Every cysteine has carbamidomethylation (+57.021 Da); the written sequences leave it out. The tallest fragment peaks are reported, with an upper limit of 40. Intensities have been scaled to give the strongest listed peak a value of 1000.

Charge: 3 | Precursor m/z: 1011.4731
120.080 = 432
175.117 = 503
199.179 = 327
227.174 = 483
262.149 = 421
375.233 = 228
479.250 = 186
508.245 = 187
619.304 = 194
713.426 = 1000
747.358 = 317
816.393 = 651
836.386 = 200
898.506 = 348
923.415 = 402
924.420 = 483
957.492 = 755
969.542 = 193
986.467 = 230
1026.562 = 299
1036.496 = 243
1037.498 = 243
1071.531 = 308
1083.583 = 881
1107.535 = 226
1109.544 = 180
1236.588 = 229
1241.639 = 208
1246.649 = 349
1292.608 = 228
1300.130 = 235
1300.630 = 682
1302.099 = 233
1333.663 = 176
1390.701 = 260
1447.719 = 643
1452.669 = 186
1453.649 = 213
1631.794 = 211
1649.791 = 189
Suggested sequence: QQGAEAVQAQQLAEGASEQ[+0.9840]ALSAQEGFER
Chance of being right: 70%
Next best: QQGAEAVQ[+0.9840]AQQLAEGASEQALSAQEGFER (confidence 5%); QQGAEAVQAQ[+0.9840]QLAEGASEQALSAQEGFER (confidence 5%)
Too few site-determining ions to place the modification firmly.
Ion assignments (best match):
Imm-F 120.080
y1 175.117
y4 508.245
y7 836.386
y8 923.415
y9 1036.496
y9 iso1 1037.498
y10 1107.535
y11 1236.588
y13 1452.669
b17-H2O 1649.791

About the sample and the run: Organism(s): Homo sapiens. Experimental condition: material: integrin adhesion complexes from keratinocytes; time: 72 h culture; extract: DTBP-crosslinked integrin adhesion complex isolation, in-gel trypsin digestion. Protease: trypsin. What were the spectra measured on? Q Exactive HF.